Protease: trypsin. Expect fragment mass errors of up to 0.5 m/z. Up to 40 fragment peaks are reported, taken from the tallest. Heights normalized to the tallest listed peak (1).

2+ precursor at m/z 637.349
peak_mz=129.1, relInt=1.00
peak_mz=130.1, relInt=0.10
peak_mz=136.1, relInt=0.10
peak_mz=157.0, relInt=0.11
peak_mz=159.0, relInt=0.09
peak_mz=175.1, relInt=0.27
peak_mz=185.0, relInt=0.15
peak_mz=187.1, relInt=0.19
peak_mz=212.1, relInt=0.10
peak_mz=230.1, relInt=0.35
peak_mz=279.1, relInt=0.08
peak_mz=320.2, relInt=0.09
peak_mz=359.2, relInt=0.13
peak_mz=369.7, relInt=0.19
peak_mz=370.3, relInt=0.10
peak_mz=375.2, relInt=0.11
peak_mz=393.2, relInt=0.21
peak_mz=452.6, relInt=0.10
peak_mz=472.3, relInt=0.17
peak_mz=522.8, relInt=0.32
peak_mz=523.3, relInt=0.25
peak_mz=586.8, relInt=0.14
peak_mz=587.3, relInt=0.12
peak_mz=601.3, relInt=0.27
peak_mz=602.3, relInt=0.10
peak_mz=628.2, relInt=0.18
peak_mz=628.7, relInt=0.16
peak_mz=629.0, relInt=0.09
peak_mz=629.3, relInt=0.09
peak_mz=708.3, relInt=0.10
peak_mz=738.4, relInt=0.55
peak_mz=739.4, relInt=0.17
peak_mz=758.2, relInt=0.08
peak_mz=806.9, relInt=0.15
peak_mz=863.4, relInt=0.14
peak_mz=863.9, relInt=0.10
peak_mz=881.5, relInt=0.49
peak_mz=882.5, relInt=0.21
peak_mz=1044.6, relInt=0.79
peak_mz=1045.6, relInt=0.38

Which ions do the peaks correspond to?
1044.6 [y8]; 738.4 [y6]; 881.5 [y7]; 1045.6 [y8 iso1]; 230.1 [b2]; 522.8 [y8^2]; 601.3 [y5]; 175.1 [y1]; 882.5 [y7 iso1]; 393.2 [b3]; 369.7 [y6^2]; 628.2 [precursor-18^2]; 739.4 [y6 iso1]; 472.3 [y4]; 586.8 [y9^2]; 359.2 [y3]; 157.0 [y1-18]; 375.2 [b3-18]; 602.3 [y5 iso1]; 136.1 [Imm-Y]; 212.1 [b2-18]

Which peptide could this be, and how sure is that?
TKYE[+14.0157]HELALR
ID confidence: fairly confident

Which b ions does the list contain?
b2 and b3.

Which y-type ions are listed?
y1, y3, y4, y5, y6, y7, y8 and y9.